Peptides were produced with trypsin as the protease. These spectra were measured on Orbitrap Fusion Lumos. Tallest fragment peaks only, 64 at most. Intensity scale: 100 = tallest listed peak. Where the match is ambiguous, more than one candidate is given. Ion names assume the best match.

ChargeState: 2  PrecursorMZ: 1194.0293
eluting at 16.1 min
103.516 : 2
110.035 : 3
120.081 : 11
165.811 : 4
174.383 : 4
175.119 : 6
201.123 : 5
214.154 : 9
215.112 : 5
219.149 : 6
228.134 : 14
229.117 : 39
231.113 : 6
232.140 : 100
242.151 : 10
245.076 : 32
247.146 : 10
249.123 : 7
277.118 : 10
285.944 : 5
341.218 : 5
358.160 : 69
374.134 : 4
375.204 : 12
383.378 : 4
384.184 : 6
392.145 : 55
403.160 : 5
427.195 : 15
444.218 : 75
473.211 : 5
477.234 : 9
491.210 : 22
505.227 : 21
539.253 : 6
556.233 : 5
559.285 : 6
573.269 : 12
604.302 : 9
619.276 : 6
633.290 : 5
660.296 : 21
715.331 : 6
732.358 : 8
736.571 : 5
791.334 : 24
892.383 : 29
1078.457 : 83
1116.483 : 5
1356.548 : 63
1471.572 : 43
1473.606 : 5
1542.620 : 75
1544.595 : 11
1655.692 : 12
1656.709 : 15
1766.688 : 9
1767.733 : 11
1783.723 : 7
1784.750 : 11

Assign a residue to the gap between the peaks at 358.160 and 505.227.
Here the gap is 147.067, a match for phenylalanine (F) with its residue mass of 147.068.

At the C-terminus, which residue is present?
Arginine [R].

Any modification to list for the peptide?
The answer is no.

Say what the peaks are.
175.12 (y1), 232.14 (y2), 444.22 (y4), 573.27 (y5), 660.30 (y6), 791.33 (y7), 892.38 (y8), 1078.46 (y9), 1356.55 (y11), 1471.57 (y12), 1542.62 (y13), 1655.69 (y14), 229.12 (b2), 358.16 (b3), 505.23 (b4), 604.30 (b5), 732.36 (b6), 215.11 (y2-NH3), 427.20 (y4-NH3), 556.23 (y5-NH3), 715.33 (b6-NH3), 201.12 (a2), 477.23 (a4), 214.15 (int. QL-CO), 219.15 (int. FV-CO), 228.13 (int. VQ), 242.15 (int. QL), 245.08 (int. DE), 247.15 (int. FV), 249.12 (int. EF-CO), 277.12 (int. EF), 341.22 (int. VQL), 374.13 (int. DEF-H2O), 375.20 (int. FVQ), 392.15 (int. DEF), 403.16 (int. DWT), 491.21 (int. DEFV), 120.08 (immonium F), 1656.71 (y14 13C)

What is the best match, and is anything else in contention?
* IDEFVQLADYDWTMSEPDGR (prob. 99%)

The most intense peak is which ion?
Ion: y2. m/z: 232.140. Corresponds to the last 2 residues (GR), charge 1+.

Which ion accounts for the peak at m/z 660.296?
That's y6 at m/z 660.296, in other words the last 6 residues (SEPDGR), charge 1+.

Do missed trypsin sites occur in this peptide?
It has none.